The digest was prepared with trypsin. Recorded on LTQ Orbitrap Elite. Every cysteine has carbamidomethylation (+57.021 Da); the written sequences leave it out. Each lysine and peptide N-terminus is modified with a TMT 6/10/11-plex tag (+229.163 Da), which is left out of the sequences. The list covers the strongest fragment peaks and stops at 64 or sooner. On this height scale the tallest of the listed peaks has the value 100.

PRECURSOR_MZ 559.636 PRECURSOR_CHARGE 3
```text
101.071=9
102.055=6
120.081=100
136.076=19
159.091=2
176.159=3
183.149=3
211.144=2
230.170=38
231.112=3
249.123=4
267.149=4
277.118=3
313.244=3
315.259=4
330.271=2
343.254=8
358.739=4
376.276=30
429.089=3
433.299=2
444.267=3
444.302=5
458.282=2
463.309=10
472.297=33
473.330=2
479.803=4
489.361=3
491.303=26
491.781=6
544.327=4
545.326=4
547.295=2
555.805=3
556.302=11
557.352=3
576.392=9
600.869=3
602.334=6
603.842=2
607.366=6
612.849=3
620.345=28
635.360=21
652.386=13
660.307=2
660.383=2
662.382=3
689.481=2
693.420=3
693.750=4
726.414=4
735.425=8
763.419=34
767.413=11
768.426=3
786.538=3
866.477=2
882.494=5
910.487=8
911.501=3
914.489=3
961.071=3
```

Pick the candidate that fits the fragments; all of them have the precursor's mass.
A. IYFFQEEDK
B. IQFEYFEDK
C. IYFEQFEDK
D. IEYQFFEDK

Best fit: D
Series b and y, matched ions: 4 for A, 6 for B, 6 for C and 10 for D.

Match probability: 0.99
Fragment matches: 101.071: Imm-Q; 102.055: Imm-E; 120.081: Imm-F; 136.076: Imm-Y; 230.170: intact tag; 249.123: int(FE-28); 277.118: int(FE); 315.259: a1; 343.254: b1; 376.276: y1; 444.302: a2; 472.297: b2; 491.303: y2; 602.334: y3-18; 607.366: a3; 620.345: y3; 635.360: b3; 735.425: a4; 763.419: b4; 767.413: y4; 882.494: a5; 910.487: b5; 914.489: y5